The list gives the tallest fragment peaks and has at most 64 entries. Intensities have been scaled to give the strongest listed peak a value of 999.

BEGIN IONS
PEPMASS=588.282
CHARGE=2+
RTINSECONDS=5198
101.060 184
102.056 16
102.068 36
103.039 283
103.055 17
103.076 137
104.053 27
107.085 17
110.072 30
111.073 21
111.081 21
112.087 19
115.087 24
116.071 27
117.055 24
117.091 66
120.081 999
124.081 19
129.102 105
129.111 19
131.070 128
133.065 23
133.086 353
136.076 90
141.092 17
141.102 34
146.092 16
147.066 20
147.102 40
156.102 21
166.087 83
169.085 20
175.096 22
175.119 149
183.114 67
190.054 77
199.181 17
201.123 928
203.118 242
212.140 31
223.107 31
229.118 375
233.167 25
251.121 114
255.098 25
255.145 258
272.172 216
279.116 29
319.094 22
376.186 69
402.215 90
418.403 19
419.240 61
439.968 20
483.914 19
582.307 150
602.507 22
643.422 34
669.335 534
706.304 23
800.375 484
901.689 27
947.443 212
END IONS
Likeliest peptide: DLFMSYFPR
Probability correct: 0.99
PTMs: none
Molecular formula: C56H78N12O14S
Calculated monoisotopic mass: 1174.5481 Da
Bond coverage: 7 of 8
Species: Homo sapiens
Measured neutral mass: 1174.549 Da
Residues whose order the peaks leave open: D1-L2
Matched peaks:
- 175.119: y1
- 272.172: y2
- 419.240: y3
- 582.307: y4
- 669.335: y5
- 800.375: y6
- 947.443: y7
- 229.118: b2
- 376.186: b3
- 255.145: y2-NH3
- 402.215: y3-NH3
- 201.123: a2
- 251.121: internal-FM-CO
- 279.116: internal-FM
- 104.053: imm M
- 112.087: imm R-NH3
- 120.081: imm F
- 136.076: imm Y

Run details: Source organism: Homo sapiens. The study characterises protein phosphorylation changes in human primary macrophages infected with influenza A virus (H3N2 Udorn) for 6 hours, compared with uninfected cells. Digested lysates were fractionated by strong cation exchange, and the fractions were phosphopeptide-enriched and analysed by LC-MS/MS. Spectra were acquired by HCD fragmentation.